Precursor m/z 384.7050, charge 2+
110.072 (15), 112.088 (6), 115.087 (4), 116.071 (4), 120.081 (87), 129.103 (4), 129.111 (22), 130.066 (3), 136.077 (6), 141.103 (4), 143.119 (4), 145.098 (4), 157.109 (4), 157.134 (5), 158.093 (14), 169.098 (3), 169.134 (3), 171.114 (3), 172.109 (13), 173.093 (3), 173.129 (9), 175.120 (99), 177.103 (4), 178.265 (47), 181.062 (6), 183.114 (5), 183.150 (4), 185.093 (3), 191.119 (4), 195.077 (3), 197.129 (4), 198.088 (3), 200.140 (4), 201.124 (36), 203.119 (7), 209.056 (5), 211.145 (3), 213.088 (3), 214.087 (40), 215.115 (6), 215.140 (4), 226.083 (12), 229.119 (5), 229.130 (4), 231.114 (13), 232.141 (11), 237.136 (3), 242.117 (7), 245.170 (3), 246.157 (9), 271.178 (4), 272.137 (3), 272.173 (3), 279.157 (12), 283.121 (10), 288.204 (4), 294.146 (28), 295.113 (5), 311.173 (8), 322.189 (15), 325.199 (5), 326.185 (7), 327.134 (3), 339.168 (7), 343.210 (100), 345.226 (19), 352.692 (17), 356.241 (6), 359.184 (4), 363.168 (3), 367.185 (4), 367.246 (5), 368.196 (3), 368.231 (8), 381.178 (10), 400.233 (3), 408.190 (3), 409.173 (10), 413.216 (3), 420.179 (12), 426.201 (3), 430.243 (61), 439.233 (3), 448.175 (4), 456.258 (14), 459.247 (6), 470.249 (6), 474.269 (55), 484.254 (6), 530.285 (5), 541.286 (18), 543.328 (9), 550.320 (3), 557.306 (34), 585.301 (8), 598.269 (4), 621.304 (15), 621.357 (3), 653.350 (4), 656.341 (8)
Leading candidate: [Gln->pyro-Glu]-QNLSPAR, probability 99%
Molecular formula: C32H53N11O11; Theoretical neutral mass: 767.3926 Da; Bonds covered: 5 of 6; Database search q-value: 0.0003; Taxon: Rhizobium etli; Measured neutral mass: 767.395 Da
Peak labels:
mz,ion
112.088,immonium R-NH3
157.109,y1-H2O
158.093,y1-NH3
175.120,y1
198.088,a2
209.056,b2-NH3
226.083,b2
229.130,y2-NH3
246.157,y2
311.173,a3
325.199,y3-H2O
326.185,y3-NH3
339.168,b3
343.210,y3
408.190,b4-H2O
409.173,b4-NH3
413.216,y4-NH3
426.201,b4
430.243,y4
543.328,y5

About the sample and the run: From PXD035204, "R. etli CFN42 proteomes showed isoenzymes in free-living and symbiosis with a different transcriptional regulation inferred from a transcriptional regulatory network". The sample was prepared from Rhizobium etli CFN 42. Recorded for this sample: strain: CFN42; material: bacteroids from root nodules; setting: symbiosis with Phaseolus vulgaris; time: 18 days post-inoculation. Digestion enzyme: trypsin. Spectra were acquired by HCD fragmentation; the instrument was LTQ.